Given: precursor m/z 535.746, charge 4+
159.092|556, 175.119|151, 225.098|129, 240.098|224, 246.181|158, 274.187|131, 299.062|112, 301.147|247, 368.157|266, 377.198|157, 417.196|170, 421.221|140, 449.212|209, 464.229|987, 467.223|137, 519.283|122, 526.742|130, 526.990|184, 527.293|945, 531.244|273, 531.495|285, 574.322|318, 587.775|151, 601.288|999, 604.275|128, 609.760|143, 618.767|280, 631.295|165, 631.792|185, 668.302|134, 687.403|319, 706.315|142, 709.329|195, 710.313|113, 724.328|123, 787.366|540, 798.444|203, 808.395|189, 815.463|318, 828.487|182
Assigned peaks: {"175.119": "y1", "377.198": "y3", "464.229": "y4", "601.288": "y5", "301.147": "y5^2+", "787.366": "y6", "587.775": "y10^2+", "631.295": "y11^2+", "604.275": "y16^3+", "467.223": "b4", "449.212": "b4-H2O", "724.328": "b7-H2O", "618.767": "b12-H2O^2+", "668.302": "b13-H2O^2+", "531.244": "p-H2O^4+", "531.495": "p-NH3^4+", "225.098": "HS internal", "159.092": "immonium W", "631.792": "y11^2+ 13C"}
Proposed sequence: ESLHSTSHSSSNVWHSMAR
Probability correct: 99%
Mods: none
Cleavages seen: 9 of 18
Taxon: Homo sapiens
Order not fixed by the main ion series: E1-L3, S5-H8, S10-V13, M17-A18

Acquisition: The sample comes from Homo sapiens. Sample details: strain: U2OS; treatment: hydroxyurea; time: 2 h; extract: His10-SUMO-2 conjugate purification (denaturing). The enzyme used for digestion was trypsin. How were the ions fragmented? By HCD.